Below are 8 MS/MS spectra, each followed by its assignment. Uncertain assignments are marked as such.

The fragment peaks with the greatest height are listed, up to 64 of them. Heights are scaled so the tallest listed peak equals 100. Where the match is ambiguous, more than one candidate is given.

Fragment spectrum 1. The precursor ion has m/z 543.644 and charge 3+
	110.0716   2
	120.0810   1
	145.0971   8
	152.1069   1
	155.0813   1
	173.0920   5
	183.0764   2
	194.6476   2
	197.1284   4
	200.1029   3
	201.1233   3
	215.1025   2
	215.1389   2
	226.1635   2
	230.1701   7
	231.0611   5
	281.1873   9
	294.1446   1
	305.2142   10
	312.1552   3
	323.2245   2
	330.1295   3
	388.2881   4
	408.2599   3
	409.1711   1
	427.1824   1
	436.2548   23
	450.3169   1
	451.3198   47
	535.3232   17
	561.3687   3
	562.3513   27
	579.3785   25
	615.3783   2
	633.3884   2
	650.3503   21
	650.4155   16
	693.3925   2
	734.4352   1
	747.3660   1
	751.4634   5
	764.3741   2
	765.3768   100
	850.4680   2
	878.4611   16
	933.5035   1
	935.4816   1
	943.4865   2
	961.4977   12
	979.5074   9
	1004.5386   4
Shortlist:
#1 [TMTpro]-MVN[Deamidated]DLTAQK[TMTpro] (very high, 99%)
Mods: a TMTpro tag on the N-terminus, deamidation on N3 and a TMTpro tag on K9
Chemical formula: C58[13C]14H123N13[15N]4O22S
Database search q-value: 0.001
Protein match: Myosin heavy chain, cardiac muscle isoform isoform X3 (LOC103050634, A0A9F2QWV4)
Measured neutral mass: 1627.910 Da
Ion assignments:
* 145.0971 = int. TA-CO
* 155.0813 = int. TA-H2O
* 173.0920 = int. TA
* 197.1284 = int. LT-H2O
* 200.1029 = int. AQ
* 215.1025 = int. VN[Deamidated]
* 215.1389 = int. LT
* 226.1635 = y1²⁺
* 231.0611 = int. N[Deamidated]D
* 305.2142 = cleaved tag
* 330.1295 = int. VN[Deamidated]D
* 408.2599 = a1
* 436.2548 = b1
* 451.3198 = y1
* 535.3232 = b2
* 561.3687 = y2-H2O
* 562.3513 = y2-NH3
* 579.3785 = y2
* 633.3884 = y3-NH3
* 650.3503 = b3
* 650.4155 = y3
* 734.4352 = y4-NH3
* 747.3660 = b4-H2O
* 751.4634 = y4
* 765.3768 = b4
* 850.4680 = a5
* 878.4611 = b5
* 961.4977 = b6-H2O
* 979.5074 = b6

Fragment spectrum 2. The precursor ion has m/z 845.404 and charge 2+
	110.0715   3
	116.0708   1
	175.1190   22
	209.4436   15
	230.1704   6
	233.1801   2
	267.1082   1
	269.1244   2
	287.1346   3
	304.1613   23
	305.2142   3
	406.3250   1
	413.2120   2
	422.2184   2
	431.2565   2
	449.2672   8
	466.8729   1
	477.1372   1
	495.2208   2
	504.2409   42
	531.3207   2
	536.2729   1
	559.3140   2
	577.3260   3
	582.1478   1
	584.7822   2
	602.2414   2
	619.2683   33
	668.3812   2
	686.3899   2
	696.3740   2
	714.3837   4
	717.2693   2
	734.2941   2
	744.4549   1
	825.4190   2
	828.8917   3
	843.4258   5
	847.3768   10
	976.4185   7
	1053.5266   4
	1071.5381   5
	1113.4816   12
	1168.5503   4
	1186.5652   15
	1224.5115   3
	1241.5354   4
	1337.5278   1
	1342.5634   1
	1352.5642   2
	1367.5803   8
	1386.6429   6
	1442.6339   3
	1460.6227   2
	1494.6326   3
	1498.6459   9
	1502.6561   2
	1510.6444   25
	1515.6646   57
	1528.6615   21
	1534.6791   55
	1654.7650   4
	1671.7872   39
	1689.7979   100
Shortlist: no confident match
Measured neutral mass: 1688.793 Da

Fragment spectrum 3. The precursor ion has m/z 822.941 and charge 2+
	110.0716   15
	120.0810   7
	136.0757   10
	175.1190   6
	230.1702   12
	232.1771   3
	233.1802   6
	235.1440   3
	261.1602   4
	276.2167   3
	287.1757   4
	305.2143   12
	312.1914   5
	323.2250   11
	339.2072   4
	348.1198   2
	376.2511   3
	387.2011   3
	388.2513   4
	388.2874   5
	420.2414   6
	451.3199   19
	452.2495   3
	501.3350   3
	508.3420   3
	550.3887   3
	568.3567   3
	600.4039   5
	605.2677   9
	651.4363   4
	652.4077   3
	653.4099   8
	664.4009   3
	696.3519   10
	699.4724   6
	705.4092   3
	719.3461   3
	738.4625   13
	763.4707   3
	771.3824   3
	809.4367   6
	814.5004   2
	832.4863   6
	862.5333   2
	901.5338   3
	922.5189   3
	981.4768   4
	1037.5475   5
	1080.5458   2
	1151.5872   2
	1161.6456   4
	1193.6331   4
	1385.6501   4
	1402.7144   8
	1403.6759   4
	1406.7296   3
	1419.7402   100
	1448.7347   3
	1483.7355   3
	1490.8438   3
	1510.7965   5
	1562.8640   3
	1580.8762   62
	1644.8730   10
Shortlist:
#1 [TMTpro]-M[Oxidation]LVVYPW[Dioxidation]TQR (low, 40%)
Measured neutral mass: 1643.867 Da
Ion assignments:
* 136.0757 = immonium Y
* 175.1190 = y1
* 305.2143 = cleaved tag
* 387.2011 = y3-NH3
* 452.2495 = b1
* 501.3350 = b2-CH4SO
* 600.4039 = b3-CH4SO
* 605.2677 = y4-NH3
* 664.4009 = b3
* 699.4724 = b4-CH4SO
* 719.3461 = y5
* 763.4707 = b4
* 862.5333 = b5-CH4SO
* 981.4768 = y7
* 1080.5458 = y8
* 1193.6331 = y9
* 1644.8730 = precursor

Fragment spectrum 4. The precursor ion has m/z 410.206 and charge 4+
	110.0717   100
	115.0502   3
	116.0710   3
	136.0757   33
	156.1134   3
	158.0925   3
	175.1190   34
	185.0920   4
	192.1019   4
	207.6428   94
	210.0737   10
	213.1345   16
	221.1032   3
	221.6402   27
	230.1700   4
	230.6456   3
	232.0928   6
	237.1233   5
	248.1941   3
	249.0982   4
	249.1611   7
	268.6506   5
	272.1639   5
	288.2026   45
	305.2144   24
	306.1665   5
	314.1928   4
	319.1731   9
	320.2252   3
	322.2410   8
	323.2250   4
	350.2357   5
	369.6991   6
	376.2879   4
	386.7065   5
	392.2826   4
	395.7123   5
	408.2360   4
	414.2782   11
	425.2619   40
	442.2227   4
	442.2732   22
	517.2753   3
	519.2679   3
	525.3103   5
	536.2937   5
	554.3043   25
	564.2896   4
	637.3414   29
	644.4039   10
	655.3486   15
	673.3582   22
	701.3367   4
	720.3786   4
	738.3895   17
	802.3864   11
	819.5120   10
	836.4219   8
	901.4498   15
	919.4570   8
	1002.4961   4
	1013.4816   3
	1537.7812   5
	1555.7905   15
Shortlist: none found
Measured neutral mass: 1636.795 Da

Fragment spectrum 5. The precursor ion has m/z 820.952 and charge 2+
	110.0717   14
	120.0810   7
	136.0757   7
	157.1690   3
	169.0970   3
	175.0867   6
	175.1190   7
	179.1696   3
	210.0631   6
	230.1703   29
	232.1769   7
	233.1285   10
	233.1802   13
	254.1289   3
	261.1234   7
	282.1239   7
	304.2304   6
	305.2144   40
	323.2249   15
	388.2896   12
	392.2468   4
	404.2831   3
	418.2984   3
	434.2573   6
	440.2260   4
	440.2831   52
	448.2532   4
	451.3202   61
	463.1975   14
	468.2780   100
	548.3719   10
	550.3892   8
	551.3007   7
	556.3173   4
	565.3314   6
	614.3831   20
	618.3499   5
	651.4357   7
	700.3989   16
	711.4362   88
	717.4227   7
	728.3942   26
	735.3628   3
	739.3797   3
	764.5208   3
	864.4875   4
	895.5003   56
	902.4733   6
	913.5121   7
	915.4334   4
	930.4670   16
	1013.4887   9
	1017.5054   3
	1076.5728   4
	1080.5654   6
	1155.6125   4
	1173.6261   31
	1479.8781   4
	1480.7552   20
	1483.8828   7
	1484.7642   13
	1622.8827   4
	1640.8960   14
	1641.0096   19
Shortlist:
#1 [TMTpro]-YPYW[Oxidation]PYK[TMTpro] (moderate, 75%)
Measured neutral mass: 1639.889 Da
Ion assignments:
* 136.0757 = immonium Y
* 233.1285 = int. PY-CO
* 261.1234 = int. PY
* 305.2144 = cleaved tag
* 440.2831 = a1
* 451.3202 = y1
* 463.1975 = int. PYW[Oxidation]
* 468.2780 = b1
* 565.3314 = b2
* 614.3831 = y2
* 700.3989 = a3
* 711.4362 = y3
* 728.3942 = b3
* 895.5003 = y4-H2O
* 902.4733 = a4
* 913.5121 = y4
* 930.4670 = b4
* 1076.5728 = y5
* 1173.6261 = y6
* 1640.8960 = precursor

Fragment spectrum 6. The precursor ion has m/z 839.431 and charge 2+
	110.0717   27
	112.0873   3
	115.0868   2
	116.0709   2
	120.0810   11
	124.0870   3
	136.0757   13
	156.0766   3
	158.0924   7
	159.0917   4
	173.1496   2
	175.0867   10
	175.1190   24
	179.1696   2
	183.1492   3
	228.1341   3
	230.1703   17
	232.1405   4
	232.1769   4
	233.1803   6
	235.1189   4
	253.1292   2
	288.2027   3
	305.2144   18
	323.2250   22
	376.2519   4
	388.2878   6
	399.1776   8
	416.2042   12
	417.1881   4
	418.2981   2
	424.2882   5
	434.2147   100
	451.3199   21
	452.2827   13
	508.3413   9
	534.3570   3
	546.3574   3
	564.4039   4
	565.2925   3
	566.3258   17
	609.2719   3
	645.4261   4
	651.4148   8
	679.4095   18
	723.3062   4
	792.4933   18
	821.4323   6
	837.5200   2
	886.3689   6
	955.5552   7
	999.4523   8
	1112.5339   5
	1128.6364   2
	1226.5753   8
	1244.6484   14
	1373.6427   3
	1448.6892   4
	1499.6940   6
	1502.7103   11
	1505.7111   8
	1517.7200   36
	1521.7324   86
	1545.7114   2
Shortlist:
#1 [TMTpro]-FNILYSSDW[Oxidation]GR (high, 90%)
Mods: a TMTpro tag on the N-terminus and oxidation on W9
Chemical formula: C71[13C]7H113N17[15N]2O22
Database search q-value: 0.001
Protein match: Cytochrome b-c1 complex subunit 1, mitochondrial (LOC103055348, A0A9F2MWI5)
Measured neutral mass: 1676.847 Da
Ion assignments:
* 112.0873 = immonium R-NH3
* 120.0810 = immonium F
* 136.0757 = immonium Y
* 158.0924 = y1-NH3
* 159.0917 = immonium W
* 175.1190 = y1
* 228.1341 = int. NI
* 232.1405 = y2
* 305.2144 = cleaved tag
* 416.2042 = y3-H2O
* 417.1881 = y3-NH3
* 424.2882 = a1
* 434.2147 = y3
* 452.2827 = b1
* 566.3258 = b2
* 651.4148 = a3
* 679.4095 = b3
* 723.3062 = y6
* 792.4933 = b4
* 886.3689 = y7
* 955.5552 = b5
* 999.4523 = y8
* 1112.5339 = y9
* 1226.5753 = y10
* 1244.6484 = b8

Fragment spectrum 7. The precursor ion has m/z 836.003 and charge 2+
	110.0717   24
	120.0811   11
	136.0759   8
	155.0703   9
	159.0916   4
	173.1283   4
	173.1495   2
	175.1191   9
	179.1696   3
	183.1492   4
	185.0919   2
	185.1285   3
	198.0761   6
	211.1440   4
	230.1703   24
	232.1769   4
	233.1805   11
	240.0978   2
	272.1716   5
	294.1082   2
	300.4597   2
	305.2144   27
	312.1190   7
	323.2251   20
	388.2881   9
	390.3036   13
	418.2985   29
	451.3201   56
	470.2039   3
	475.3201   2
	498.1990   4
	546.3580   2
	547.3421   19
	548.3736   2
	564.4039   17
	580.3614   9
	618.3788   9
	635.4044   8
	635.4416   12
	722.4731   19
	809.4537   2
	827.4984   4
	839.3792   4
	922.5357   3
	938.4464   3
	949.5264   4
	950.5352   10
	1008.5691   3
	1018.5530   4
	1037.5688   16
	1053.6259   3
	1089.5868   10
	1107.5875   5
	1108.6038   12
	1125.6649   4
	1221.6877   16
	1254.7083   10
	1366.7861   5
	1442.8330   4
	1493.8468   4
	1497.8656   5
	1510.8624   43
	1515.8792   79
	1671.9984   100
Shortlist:
#1 [TMTpro]-LEAW[Dioxidation]LSALK[TMTpro] (high, 90%)
Mods: a TMTpro tag on the N-terminus, dioxidation on W4 and a TMTpro tag on K9
Chemical formula: C65[13C]14H129N13[15N]4O21
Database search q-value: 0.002
Protein match: Antithrombin-III (SERPINC1, A0A9F2KUX5)
Measured neutral mass: 1669.991 Da
Ion assignments:
* 159.0916 = immonium W
* 305.2144 = cleaved tag
* 390.3036 = a1
* 418.2985 = b1
* 451.3201 = y1
* 547.3421 = b2
* 564.4039 = y2
* 618.3788 = b3
* 635.4416 = y3
* 722.4731 = y4
* 949.5264 = b5
* 1018.5530 = b6-H2O
* 1053.6259 = y6
* 1089.5868 = b7-H2O

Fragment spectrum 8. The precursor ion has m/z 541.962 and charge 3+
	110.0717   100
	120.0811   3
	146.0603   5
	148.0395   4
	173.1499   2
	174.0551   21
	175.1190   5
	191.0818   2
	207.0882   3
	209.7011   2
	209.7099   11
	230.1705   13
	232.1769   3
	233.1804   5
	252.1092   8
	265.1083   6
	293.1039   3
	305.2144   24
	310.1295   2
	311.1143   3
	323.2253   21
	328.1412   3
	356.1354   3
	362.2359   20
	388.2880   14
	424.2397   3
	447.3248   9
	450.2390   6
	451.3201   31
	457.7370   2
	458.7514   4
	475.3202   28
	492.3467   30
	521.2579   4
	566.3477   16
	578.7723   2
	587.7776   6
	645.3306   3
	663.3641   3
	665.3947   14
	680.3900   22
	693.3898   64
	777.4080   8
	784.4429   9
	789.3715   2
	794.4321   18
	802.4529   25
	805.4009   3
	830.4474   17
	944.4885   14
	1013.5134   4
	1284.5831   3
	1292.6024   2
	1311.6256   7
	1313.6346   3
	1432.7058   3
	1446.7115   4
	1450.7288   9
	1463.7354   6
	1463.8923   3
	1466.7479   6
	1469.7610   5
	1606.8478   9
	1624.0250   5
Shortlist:
#1 [TMTpro]-GIW[Dioxidation]HNNDK[TMTpro] (high, 90%)
Mods: a TMTpro tag on the N-terminus, dioxidation on W3 and a TMTpro tag on K8
Chemical formula: C59[13C]14H112N16[15N]4O21
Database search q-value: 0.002
Protein match: Creatine kinase S-type, mitochondrial (CKMT2, A0A9F2N2V7)
Measured neutral mass: 1622.864 Da
Ion assignments:
* 110.0717 = immonium H
* 252.1092 = int. HN
* 305.2144 = cleaved tag
* 328.1412 = int. W[Dioxidation]H-CO
* 356.1354 = int. W[Dioxidation]H
* 362.2359 = b1
* 447.3248 = a2
* 451.3201 = y1
* 457.7370 = y5-NH3²⁺
* 475.3202 = b2
* 521.2579 = b6-NH3²⁺
* 566.3477 = y2
* 578.7723 = b7-NH3²⁺
* 663.3641 = y3-NH3
* 665.3947 = a3
* 680.3900 = y3
* 693.3898 = b3
* 777.4080 = y4-NH3
* 794.4321 = y4
* 802.4529 = a4
* 830.4474 = b4
* 944.4885 = b5

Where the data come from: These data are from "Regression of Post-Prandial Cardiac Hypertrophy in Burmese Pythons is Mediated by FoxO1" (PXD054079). Sample source (organism): Python bivittatus. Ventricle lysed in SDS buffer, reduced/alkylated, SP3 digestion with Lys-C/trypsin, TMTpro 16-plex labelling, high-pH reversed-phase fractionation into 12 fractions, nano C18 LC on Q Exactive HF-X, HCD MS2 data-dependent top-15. The enzyme used for digestion was trypsin. The spectra were recorded on Q Exactive HF-X. Multiply charged fragments may be listed at their singly charged m/z, since the data were charge-deconvoluted.